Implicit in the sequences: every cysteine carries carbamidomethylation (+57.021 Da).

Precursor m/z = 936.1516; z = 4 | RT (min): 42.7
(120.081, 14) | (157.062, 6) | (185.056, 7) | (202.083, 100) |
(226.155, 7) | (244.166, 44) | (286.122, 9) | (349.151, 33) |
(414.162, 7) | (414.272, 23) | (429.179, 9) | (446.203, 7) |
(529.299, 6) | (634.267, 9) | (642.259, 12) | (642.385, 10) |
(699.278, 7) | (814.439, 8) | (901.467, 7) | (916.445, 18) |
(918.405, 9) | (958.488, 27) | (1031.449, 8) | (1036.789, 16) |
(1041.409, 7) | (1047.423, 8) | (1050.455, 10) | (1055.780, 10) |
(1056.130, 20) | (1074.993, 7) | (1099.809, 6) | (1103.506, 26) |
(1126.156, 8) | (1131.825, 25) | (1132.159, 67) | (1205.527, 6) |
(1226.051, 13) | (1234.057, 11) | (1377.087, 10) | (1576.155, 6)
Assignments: 244.166 y2 +PK, 414.272 y4 +GL, 529.299 y5 +D, 642.385 y6 +I, 814.439 y8 +GD, 901.467 y9 +S, 958.488 y10 +G, 916.445 y18^2, 1074.993 y21^2 +GME, 1103.506 y22^2 +G, 1226.051 y25^2 +GGM, 1036.789 y32^3, 1131.825 y35^3 +PMG, 202.083 b2 +SN, 349.151 b3 +F, 446.203 b4 +P, 634.267 b6 +MG, 1047.423 b11, 226.155 y2-H2O, 185.056 b2-NH3, 429.179 b4-NH3, 286.122 internal-PMG, 414.162 internal-PGSDG, 120.081 imm(F), 1132.159 y35^3 13C
Best hit: SNFPMGPGSDGPM(+15.99)GGMGGMEPHHMNGSLGSGDIDGLPK
Reliability: 70%
Close rivals: SNFPMGPGSDGPMGGM(+15.99)GGMEPHHMNGSLGSGDIDGLPK [20%]
Localization is not certain.
Source protein: Single-stranded DNA-binding protein 3 (SSBP3, Q9BWW4)
Residues: 308-345
Taxon: Homo sapiens
Neutral mass: 3740.577 Da

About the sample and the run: Taxonomy: Homo sapiens. Proteins were proteolysed with trypsin. The method of fragmentation was HCD.